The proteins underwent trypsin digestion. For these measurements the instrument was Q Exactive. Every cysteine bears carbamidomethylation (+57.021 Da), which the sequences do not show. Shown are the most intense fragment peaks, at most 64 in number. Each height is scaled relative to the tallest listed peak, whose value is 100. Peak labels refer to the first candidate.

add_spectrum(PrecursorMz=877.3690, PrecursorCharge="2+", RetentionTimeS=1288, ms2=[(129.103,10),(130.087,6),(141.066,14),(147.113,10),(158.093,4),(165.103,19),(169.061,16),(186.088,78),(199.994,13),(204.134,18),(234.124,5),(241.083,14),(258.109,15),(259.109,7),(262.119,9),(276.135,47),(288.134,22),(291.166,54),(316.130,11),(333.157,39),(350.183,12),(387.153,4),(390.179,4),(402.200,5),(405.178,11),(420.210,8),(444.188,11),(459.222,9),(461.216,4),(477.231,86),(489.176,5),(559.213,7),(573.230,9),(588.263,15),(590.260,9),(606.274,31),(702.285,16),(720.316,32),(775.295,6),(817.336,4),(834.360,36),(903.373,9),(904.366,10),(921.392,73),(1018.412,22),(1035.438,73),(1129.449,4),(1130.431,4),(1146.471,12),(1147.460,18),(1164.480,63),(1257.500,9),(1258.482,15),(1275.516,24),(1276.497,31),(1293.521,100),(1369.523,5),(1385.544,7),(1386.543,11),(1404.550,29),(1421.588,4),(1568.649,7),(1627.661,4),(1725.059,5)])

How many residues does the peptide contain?
16 residues.

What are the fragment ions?
| m/z | ion |
|---|---|
| 147.113 | y1 |
| 204.134 | y2 |
| 291.166 | y3 |
| 420.210 | y4 |
| 477.231 | y5 |
| 606.274 | y6 |
| 720.316 | y7 |
| 834.360 | y8 |
| 921.392 | y9 |
| 1035.438 | y10 |
| 1164.480 | y11 |
| 1293.521 | y12 |
| 1421.588 | y13 |
| 1568.649 | y14 |
| 186.088 | b2 |
| 333.157 | b3 |
| 461.216 | b4 |
| 590.260 | b5 |
| 129.103 | y1-H2O |
| 130.087 | y1-NH3 |
| 402.200 | y4-H2O |
| 459.222 | y5-H2O |
| 588.263 | y6-H2O |
| 817.336 | y8-NH3 |
| 904.366 | y9-NH3 |
| 1018.412 | y10-NH3 |
| 1146.471 | y11-H2O |
| 1147.460 | y11-NH3 |
| 1275.516 | y12-H2O |
| 1276.497 | y12-NH3 |
| 1404.550 | y13-NH3 |
| 169.061 | b2-NH3 |
| 316.130 | b3-NH3 |
| 444.188 | b4-NH3 |
| 573.230 | b5-NH3 |
| 158.093 | a2 |
| 234.124 | internal NF-CO |
| 258.109 | internal QE |
| 262.119 | internal NF |
| 276.135 | internal FQ |
| 387.153 | internal QEE |
| 390.179 | internal NFQ |
| 405.178 | internal FQE |

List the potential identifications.
ANFQEENSNNEGESGK (firm, 99%)